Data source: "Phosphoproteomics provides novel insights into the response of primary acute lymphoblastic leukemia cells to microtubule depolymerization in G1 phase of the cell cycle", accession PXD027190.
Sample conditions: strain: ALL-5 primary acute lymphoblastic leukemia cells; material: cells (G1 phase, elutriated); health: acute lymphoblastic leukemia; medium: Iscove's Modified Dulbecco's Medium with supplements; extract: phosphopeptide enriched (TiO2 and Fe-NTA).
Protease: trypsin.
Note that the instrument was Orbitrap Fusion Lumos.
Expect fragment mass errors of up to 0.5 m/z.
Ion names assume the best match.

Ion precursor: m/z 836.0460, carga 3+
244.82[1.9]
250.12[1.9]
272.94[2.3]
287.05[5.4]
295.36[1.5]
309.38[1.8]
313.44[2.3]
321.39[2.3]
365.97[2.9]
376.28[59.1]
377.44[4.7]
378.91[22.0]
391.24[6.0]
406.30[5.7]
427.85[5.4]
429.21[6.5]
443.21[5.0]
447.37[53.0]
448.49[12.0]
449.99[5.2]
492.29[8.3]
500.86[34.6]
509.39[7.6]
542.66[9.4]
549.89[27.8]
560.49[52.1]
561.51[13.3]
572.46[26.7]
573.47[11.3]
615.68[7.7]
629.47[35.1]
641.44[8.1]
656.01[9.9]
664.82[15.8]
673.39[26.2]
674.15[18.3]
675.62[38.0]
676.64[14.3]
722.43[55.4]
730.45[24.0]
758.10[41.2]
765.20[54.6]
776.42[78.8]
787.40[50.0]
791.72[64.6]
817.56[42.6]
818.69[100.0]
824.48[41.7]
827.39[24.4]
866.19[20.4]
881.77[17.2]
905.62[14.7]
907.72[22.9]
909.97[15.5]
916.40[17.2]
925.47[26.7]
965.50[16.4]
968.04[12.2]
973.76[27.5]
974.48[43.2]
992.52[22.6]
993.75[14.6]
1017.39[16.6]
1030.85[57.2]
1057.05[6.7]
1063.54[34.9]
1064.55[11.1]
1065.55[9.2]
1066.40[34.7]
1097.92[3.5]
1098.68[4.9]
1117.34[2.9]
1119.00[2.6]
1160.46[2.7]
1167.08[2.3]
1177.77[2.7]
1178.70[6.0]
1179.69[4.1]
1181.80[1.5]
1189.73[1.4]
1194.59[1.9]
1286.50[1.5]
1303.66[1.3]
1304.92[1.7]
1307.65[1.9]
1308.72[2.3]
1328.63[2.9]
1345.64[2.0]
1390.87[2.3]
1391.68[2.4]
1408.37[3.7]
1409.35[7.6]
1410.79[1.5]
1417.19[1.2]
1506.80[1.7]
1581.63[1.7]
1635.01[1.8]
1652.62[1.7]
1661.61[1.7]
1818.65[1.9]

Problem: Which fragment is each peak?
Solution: 376.28 (y1 +K(tmt)); 447.37 (y2 +A); 560.49 (y3 +L); 675.62 (y4 +D); 776.42 (y5 +T); 905.62 (y6 +E); 992.52 (y7 +S); 1063.54 (y8 +A); 1178.70 (y9 +D); 1307.65 (y10 +E); 968.04 (y15(2+)); 572.46 (b3 +(tmt)-GRE); 427.85 (b5(2+) +S(ph)D); 492.29 (b6(2+) +E); 1098.68 (b7 +D); 549.89 (b7(2+)); 1328.63 (b9 +TE); 664.82 (b9(2+)); 722.43 (b10(2+) +D); 758.10 (b11(2+) +A); 866.19 (b13(2+) +SE); 916.40 (b14(2+) +T); 973.76 (b15(2+) +D); 1030.85 (b16(2+) +L); 1066.40 (b17(2+) +A); 429.21 (y2-H2O); 1391.68 (y11-NH3); 641.44 (b4-H3PO4); 321.39 (b4-H3PO4(2+)); 378.91 (b5-H3PO4(2+)); 500.86 (b7-H3PO4(2+)); 615.68 (b9-H3PO4(2+)); 656.01 (b9-H2O(2+)); 1345.64 (b10-H3PO4); 673.39 (b10-H3PO4(2+)); 1017.39 (b17-H3PO4(2+)); 1057.05 (b17-H2O(2+)); 377.44 (y1 M+1); 448.49 (y2 M+1); 561.51 (y3 M+1); 573.47 (b3 M+1); 676.64 (y4 M+1); 1064.55 (y8 M+1); 1179.69 (y9 M+1)

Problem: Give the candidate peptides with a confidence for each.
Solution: (tmt)-GRES(ph)DEDTEDASETDLAK(tmt) [confident]

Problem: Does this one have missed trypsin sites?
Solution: It contains 1, located after R2.

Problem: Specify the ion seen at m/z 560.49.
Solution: m/z 560.49 corresponds to y3, i.e. the last 3 residues (LAK), charge 1+.

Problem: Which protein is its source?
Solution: Sin3 histone deacetylase corepressor complex component SDS3 (SUDS3, Q9H7L9), residues 42 to 59.

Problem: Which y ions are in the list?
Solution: y1, y2, y3, y4, y5, y6, y7, y8, y9, y10 and y15.